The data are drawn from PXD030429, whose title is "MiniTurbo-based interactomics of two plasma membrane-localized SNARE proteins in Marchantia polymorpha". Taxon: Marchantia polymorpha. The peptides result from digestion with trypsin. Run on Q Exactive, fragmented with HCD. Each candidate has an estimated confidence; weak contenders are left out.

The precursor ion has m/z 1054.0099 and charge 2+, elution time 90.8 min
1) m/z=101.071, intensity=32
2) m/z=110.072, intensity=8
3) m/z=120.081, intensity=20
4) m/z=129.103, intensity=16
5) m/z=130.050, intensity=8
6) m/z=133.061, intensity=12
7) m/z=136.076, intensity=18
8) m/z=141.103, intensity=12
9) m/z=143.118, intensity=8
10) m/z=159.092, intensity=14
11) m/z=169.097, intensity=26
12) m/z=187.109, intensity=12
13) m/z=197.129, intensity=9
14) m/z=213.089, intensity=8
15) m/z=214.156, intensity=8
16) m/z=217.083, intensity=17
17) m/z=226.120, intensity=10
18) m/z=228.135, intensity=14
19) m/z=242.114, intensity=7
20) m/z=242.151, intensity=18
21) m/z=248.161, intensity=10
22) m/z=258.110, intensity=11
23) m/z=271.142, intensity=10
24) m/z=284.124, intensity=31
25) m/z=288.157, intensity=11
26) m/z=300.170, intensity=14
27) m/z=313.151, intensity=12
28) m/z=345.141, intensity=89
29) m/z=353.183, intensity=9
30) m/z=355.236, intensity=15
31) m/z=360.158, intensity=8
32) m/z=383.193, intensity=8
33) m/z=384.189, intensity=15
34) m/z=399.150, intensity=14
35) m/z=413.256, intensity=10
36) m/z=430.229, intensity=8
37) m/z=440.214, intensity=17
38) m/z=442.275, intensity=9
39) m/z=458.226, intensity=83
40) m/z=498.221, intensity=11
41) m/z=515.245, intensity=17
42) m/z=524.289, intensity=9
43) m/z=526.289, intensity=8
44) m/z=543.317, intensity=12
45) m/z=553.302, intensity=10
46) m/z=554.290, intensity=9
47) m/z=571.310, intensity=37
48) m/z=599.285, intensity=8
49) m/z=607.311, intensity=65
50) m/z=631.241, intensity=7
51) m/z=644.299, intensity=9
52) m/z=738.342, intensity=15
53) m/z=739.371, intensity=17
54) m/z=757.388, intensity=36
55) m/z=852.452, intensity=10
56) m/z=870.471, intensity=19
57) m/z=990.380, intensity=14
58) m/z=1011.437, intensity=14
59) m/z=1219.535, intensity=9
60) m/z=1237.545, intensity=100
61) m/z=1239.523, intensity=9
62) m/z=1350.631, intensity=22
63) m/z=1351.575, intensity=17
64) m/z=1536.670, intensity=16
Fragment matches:
- y2, 248.16
- y5, 607.31
- y6, 738.34
- y9, 1011.44
- y11, 1237.55
- y12, 1350.63
- b2, 217.08
- b3, 345.14
- b4, 458.23
- b5, 571.31
- b6, 757.39
- b7, 870.47
- y1-H2O, 129.10
- y11-H2O, 1219.54
- b4-H2O, 440.21
- b5-H2O, 553.30
- b5-NH3, 554.29
- b6-H2O, 739.37
- b7-H2O, 852.45
- a4, 430.23
- a5, 543.32
- int. QL-CO, 214.16
- int. QL, 242.15
- int. EQ, 258.11
- int. PEG, 284.12
- int. IW, 300.17
- int. QLI, 355.24
- int. PFD, 360.16
- int. LIW, 413.26
- int. PEGSEM, 631.24
- Imm-Q, 101.07
- Imm-F, 120.08
- Imm-W, 159.09
First choice: SEQLIWLPEGSEMPFDTK
How sure: high, 99%
Formula: C95H143N21O31S | Calculated monoisotopic mass: 2105.9980 Da | Mass error: +3.5 ppm | Bonds covered: 10 of 17 | Measured neutral mass: 2106.005 Da